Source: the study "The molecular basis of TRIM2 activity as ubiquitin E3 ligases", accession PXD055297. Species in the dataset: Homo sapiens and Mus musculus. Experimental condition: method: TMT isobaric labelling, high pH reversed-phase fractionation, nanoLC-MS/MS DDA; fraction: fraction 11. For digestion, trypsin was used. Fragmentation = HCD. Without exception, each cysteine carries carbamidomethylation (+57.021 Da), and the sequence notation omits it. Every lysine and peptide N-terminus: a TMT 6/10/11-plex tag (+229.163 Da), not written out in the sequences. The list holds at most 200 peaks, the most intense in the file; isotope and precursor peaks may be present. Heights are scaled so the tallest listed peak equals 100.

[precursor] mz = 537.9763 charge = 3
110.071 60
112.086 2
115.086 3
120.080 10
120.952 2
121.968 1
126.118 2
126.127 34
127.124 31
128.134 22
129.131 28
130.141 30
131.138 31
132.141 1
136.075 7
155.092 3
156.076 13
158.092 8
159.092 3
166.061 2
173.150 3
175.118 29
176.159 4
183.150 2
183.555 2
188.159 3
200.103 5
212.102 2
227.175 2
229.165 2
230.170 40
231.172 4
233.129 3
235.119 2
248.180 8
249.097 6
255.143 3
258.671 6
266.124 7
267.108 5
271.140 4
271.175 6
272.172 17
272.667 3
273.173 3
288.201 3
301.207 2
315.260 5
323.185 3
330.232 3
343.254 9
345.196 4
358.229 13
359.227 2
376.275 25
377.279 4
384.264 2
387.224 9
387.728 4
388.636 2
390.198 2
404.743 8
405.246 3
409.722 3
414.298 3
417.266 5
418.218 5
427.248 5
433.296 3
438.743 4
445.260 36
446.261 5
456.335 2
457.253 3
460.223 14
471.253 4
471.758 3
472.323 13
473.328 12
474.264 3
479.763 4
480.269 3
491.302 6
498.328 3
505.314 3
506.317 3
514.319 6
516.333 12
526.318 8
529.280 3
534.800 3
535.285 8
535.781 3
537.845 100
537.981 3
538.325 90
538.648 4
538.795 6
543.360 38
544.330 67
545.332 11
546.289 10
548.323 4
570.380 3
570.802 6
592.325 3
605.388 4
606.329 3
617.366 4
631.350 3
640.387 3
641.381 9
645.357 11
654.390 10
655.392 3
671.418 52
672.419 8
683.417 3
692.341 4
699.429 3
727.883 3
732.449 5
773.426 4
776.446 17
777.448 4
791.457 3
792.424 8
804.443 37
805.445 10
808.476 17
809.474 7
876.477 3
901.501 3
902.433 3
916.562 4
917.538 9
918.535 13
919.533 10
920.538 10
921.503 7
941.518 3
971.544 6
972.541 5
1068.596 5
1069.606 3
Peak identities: {"175.12": "y1 +R", "288.20": "y2 +L", "472.32": "y4 +AL", "543.36": "y5 +A", "671.42": "y6 +Q", "808.48": "y7 +H", "404.74": "y7++", "971.54": "y8 +Y", "1068.60": "y9 +P", "534.80": "y9++", "358.23": "b1 +Q", "445.26": "b2 +S", "544.33": "b3 +V", "641.38": "b4 +P", "804.44": "b5 +Y", "471.25": "b6++ +H", "535.29": "b7++ +Q", "570.80": "b8++ +A", "158.09": "y1-NH3", "271.18": "y2-NH3", "384.26": "y3-NH3", "654.39": "y6-NH3", "791.46": "y7-NH3", "427.25": "b2-H2O", "526.32": "b3-H2O", "330.23": "a1", "417.27": "a2", "516.33": "a3", "776.45": "a5", "200.10": "int(QA)", "227.18": "int(LL)", "266.12": "int(HQ)", "271.14": "int(QAA)", "110.07": "H immonium", "112.09": "R-NH3 immonium", "136.08": "Y immonium", "230.17": "cleaved tag", "126.12": "tag reporter", "126.13": "tag reporter", "127.12": "tag reporter", "128.13": "tag reporter", "129.13": "tag reporter", "130.14": "tag reporter", "131.14": "tag reporter", "132.14": "tag reporter isotope", "231.17": "cleaved tag isotope", "405.25": "y7++ isotope", "446.26": "b2 isotope", "471.76": "b6++ isotope", "545.33": "b3 isotope", "655.39": "y6-NH3 isotope", "672.42": "y6 isotope", "777.45": "a5 isotope", "805.45": "b5 isotope", "809.47": "y7 isotope", "972.54": "y8 isotope", "1069.61": "y9 isotope"}
Proposed peptide: QSVPYHQAALLR
Conf.: high
Mods: only the fixed ones; Chemical formula: C70[13C]4H119N20[15N]O19; Calculated mass: 1610.9096 Da; Precursor error: -1.5 ppm; Neutral mass: 1610.907 Da; Order not fixed by the main ion series: A9-L10